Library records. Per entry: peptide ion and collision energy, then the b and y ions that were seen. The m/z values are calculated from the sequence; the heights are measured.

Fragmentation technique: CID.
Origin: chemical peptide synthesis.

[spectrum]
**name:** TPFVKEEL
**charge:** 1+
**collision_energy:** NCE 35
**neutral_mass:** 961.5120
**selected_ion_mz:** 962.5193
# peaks
346.18|12 "b3"
390.19|1 "y3"
445.24|24 "b4"
518.28|28 "y4"
573.34|28 "b5"
617.35|25 "y5"
702.38|41 "b6"
764.42|21 "y6"
831.42|100 "b7"
861.47|5 "y7"

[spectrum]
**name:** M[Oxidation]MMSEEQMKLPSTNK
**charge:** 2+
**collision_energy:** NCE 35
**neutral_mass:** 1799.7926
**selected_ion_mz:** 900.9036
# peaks
261.16|1 "y2"
279.08|1 "b2"
362.20|2 "y3"
394.24|3 "y7²⁺"
410.12|3 "b3"
449.24|3 "y4"
497.16|7 "b4"
523.79|2 "y9²⁺"
546.29|31 "y5"
571.72|5 "b9²⁺"
588.31|6 "y10²⁺"
626.20|2 "b5"
628.26|2 "b10²⁺"
652.83|5 "y11²⁺"
659.37|14 "y6"
696.35|4 "y12²⁺"
720.31|4 "b12²⁺"
755.24|8 "b6"
761.87|3 "y13²⁺"
787.47|13 "y7"
827.39|18 "y14²⁺"
827.85|18 "b14²⁺"
883.30|100 "b7"
918.51|3 "y8"
1014.34|6 "b8"
1046.57|4 "y9"
1142.43|5 "b9"
1175.61|10 "y10"
1255.52|23 "b10"
1304.65|2 "y11"
1352.57|1 "b11"
1391.68|2 "y12"
1439.60|1 "b12"
1522.72|1 "y13"
1653.76|2 "y14"
1654.69|3 "b14"

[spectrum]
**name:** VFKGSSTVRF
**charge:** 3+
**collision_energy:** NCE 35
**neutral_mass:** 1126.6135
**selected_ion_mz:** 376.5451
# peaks
166.09|2 "y1"
188.12|1 "b3²⁺"
211.13|2 "y3²⁺"
216.63|1 "b4²⁺"
247.14|6 "b2"
260.15|2 "b5²⁺"
261.66|7 "y4²⁺"
303.67|3 "b6²⁺"
305.17|2 "y5²⁺"
322.19|10 "y2"
348.69|1 "y6²⁺"
354.19|2 "b7²⁺"
375.24|1 "b3"
403.72|1 "b8²⁺"
421.26|23 "y3"
432.26|4 "b4"
441.25|37 "y8²⁺"
481.77|5 "b9²⁺"
514.78|100 "y9²⁺"
519.29|3 "b5"
522.30|10 "y4"
606.32|3 "b6"
609.34|1 "y5"
696.37|1 "y6"
707.37|1 "b7"
753.39|4 "y7"
881.48|1 "y8"

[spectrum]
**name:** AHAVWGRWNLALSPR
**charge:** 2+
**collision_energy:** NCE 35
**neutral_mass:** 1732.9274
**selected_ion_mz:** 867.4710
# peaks
272.17|14 "y2"
280.14|42 "b3"
359.20|32 "y3"
379.21|21 "b4"
472.29|17 "y4"
482.75|13 "b8²⁺"
543.32|42 "y5"
565.29|26 "b5"
596.31|49 "b10²⁺"
622.31|34 "b6"
631.83|39 "b11²⁺"
656.41|29 "y6"
678.37|45 "y11²⁺"
688.37|49 "b12²⁺"
727.90|14 "y12²⁺"
731.89|65 "b13²⁺"
763.42|40 "y13²⁺"
770.45|39 "y7"
778.41|93 "b7"
780.42|53 "b14²⁺"
831.95|100 "y14²⁺"
956.53|63 "y8"
964.49|32 "b8"
1078.53|21 "b9"
1112.63|15 "y9"
1169.65|27 "y10"
1191.62|36 "b10"
1262.65|55 "b11"
1355.73|7 "y11"
1375.74|44 "b12"
1454.80|9 "y12"
1462.77|49 "b13"
1525.84|5 "y13"
1559.82|25 "b14"

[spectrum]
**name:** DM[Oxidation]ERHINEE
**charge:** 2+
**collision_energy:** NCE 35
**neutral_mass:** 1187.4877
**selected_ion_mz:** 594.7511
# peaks
263.07|1 "b2"
277.10|3 "y2"
321.15|1 "y5²⁺"
343.14|3 "b5²⁺"
391.15|10 "y3"
392.11|2 "b3"
399.20|7 "y6²⁺"
399.68|7 "b6²⁺"
456.70|13 "b7²⁺"
504.23|6 "y4"
521.22|93 "b8²⁺"
537.24|100 "y8²⁺"
548.21|4 "b4"
641.29|4 "y5"
685.27|7 "b5"
797.39|5 "y6"
798.36|18 "b6"
912.40|11 "b7"
926.43|3 "y7"
1041.44|5 "b8"
1073.47|1 "y8"

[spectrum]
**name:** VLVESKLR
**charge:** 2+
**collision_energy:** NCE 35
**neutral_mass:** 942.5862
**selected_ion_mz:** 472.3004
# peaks
175.12|5 "y1"
213.16|34 "b2"
252.17|1 "y4²⁺"
288.20|7 "y2"
312.23|7 "b3"
316.69|2 "y5²⁺"
328.70|1 "b6²⁺"
366.22|100 "y6²⁺"
385.24|1 "b7²⁺"
416.30|6 "y3"
422.77|46 "y7²⁺"
441.27|7 "b4"
503.33|31 "y4"
528.30|2 "b5"
632.37|53 "y5"
656.40|3 "b6"
731.44|94 "y6"
769.48|5 "b7"
844.53|3 "y7"

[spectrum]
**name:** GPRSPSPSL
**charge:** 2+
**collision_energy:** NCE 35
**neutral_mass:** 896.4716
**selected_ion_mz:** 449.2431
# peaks
132.10|1 "y1"
155.08|1 "b2"
219.13|5 "y2"
248.14|1 "b5²⁺"
291.65|2 "b6²⁺"
311.18|2 "b3"
316.19|80 "y3"
340.18|32 "b7²⁺"
372.21|1 "y7²⁺"
383.70|97 "b8²⁺"
398.21|4 "b4"
403.22|3 "y4"
420.73|18 "y8²⁺"
495.27|3 "b5"
500.27|2 "y5"
582.30|100 "b6"
587.30|2 "y6"
679.35|2 "b7"
743.40|1 "y7"
766.38|10 "b8"

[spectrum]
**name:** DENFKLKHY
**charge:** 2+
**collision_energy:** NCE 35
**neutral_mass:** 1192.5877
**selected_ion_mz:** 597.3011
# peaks
182.08|4 "y1"
245.08|17 "b2"
319.14|100 "y2"
344.71|1 "y5²⁺"
359.12|21 "b3"
374.19|1 "b6²⁺"
418.24|5 "y6²⁺"
438.23|1 "b7²⁺"
447.24|13 "y3"
475.27|66 "y7²⁺"
506.76|80 "b8²⁺"
539.79|70 "y8²⁺"
560.32|22 "y4"
634.28|11 "b5"
688.41|35 "y5"
747.37|52 "b6"
835.48|19 "y6"
875.46|87 "b7"
949.53|11 "y7"
1012.52|2 "b8"
1078.57|1 "y8"

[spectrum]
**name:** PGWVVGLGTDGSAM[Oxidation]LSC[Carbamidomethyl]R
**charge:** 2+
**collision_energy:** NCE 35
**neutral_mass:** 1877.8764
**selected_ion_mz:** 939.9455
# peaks
335.15|2 "y2"
341.16|22 "b3"
422.18|10 "y3"
440.23|33 "b4"
535.27|9 "y4"
539.30|38 "b5"
557.24|1 "y10²⁺"
585.75|2 "y11²⁺"
596.32|20 "b6"
642.29|2 "y12²⁺"
670.80|2 "y13²⁺"
682.30|14 "y5"
709.40|36 "b7"
720.33|5 "y14²⁺"
753.34|21 "y6"
766.42|11 "b8"
769.87|2 "y15²⁺"
840.37|9 "y7"
862.91|7 "y16²⁺"
867.47|10 "b9"
891.42|3 "y17²⁺"
897.39|60 "y8"
982.50|35 "b10"
1012.42|28 "y9"
1039.52|2 "b11"
1113.47|22 "y10"
1126.55|4 "b12"
1170.49|100 "y11"
1197.59|4 "b13"
1283.57|19 "y12"
1340.59|97 "y13"
1344.63|6 "b14"
1439.66|36 "y14"
1457.71|8 "b15"
1538.73|7 "y15"
1544.74|3 "b16"
1704.77|4 "b17"

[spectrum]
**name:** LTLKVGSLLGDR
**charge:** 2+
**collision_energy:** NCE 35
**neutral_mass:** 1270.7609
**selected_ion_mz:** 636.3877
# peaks
215.14|2 "b2"
290.15|1 "y2"
328.22|3 "b3"
347.17|10 "y3"
359.20|1 "y7²⁺"
456.32|11 "b4"
460.25|8 "y4"
463.31|1 "b9²⁺"
472.78|24 "y9²⁺"
529.32|38 "y10²⁺"
549.33|1 "b11²⁺"
555.39|31 "b5"
573.34|5 "y5"
579.85|18 "y11²⁺"
612.41|6 "b6"
660.37|10 "y6"
699.44|4 "b7"
717.39|100 "y7"
812.52|4 "b8"
816.46|85 "y8"
925.61|6 "b9"
944.55|14 "y9"
982.63|1 "b10"
1057.64|4 "y10"
1097.66|12 "b11"
1158.68|1 "y11"

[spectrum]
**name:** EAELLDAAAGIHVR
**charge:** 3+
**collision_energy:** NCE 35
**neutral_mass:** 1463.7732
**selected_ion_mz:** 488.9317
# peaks
175.12|1 "y1"
201.09|1 "b2"
206.13|1 "y3²⁺"
262.67|1 "y4²⁺"
274.19|1 "y2"
291.18|2 "y5²⁺"
326.70|2 "y6²⁺"
330.13|1 "b3"
362.22|5 "y7²⁺"
397.74|14 "y8²⁺"
411.25|1 "y3"
443.21|1 "b4"
455.25|100 "y9²⁺"
511.79|95 "y10²⁺"
524.33|1 "y4"
556.30|1 "b5"
568.33|25 "y11²⁺"
581.35|1 "y5"
632.85|7 "y12²⁺"
652.39|1 "y6"
671.32|1 "b6"
723.43|1 "y7"
742.36|1 "b7"
813.40|1 "b8"
884.44|1 "b9"
909.49|1 "y9"
941.46|1 "b10"

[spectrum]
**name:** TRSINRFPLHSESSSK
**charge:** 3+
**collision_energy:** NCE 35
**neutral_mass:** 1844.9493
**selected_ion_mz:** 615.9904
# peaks
173.10|1 "b3²⁺"
234.14|7 "y2"
258.16|6 "b2"
269.13|1 "y5²⁺"
321.18|5 "y3"
345.19|3 "b3"
364.71|22 "b6²⁺"
381.17|6 "y7²⁺"
408.21|35 "y4"
438.25|10 "b7²⁺"
458.27|5 "b4"
486.24|8 "y9²⁺"
486.77|8 "b8²⁺"
537.25|9 "y5"
543.31|21 "b9²⁺"
559.78|12 "y10²⁺"
572.32|10 "b5"
611.84|1 "b10²⁺"
624.28|8 "y6"
655.36|10 "b11²⁺"
694.85|4 "y12²⁺"
719.88|100 "b12²⁺"
728.42|12 "b6"
751.39|5 "y13²⁺"
761.34|11 "y7"
763.40|18 "b13²⁺"
794.91|38 "y14²⁺"
806.91|16 "b14²⁺"
850.43|53 "b15²⁺"
874.43|4 "y8"
875.48|3 "b7"
971.48|13 "y9"
972.54|8 "b8"
1085.62|2 "b9"
1118.55|4 "y10"
1222.68|1 "b10"
1388.69|1 "y12"

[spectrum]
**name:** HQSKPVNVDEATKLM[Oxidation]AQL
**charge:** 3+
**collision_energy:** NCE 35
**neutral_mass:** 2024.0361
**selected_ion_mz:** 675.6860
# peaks
241.13|4 "b4²⁺"
260.16|14 "y2"
266.12|20 "b2"
331.20|14 "y3"
339.19|14 "b6²⁺"
353.16|9 "b3"
360.21|8 "y6²⁺"
396.21|26 "b7²⁺"
445.75|19 "b8²⁺"
446.25|36 "y8²⁺"
478.23|24 "y4"
481.25|17 "b4"
503.26|70 "b9²⁺"
567.78|63 "b10²⁺"
568.29|63 "y10²⁺"
578.30|29 "b5"
591.32|34 "y5"
603.30|73 "b11²⁺"
617.82|65 "y11²⁺"
653.82|100 "b12²⁺"
677.37|1 "b6"
717.87|26 "b13²⁺"
719.41|39 "y6"
724.38|9 "y13²⁺"
774.41|47 "b14²⁺"
791.42|13 "b7"
820.46|43 "y7"
847.93|93 "b15²⁺"
880.47|76 "y16²⁺"
883.45|60 "b16²⁺"
890.48|24 "b8"
891.50|43 "y8"
944.50|55 "y17²⁺"
947.48|46 "b17²⁺"
1005.51|9 "b9"
1020.54|25 "y9"
1134.55|3 "b10"
1135.57|30 "y10"
1205.59|5 "b11"
1234.63|9 "y11"
1348.68|1 "y12"
1544.80|1 "y14"
1547.82|1 "b14"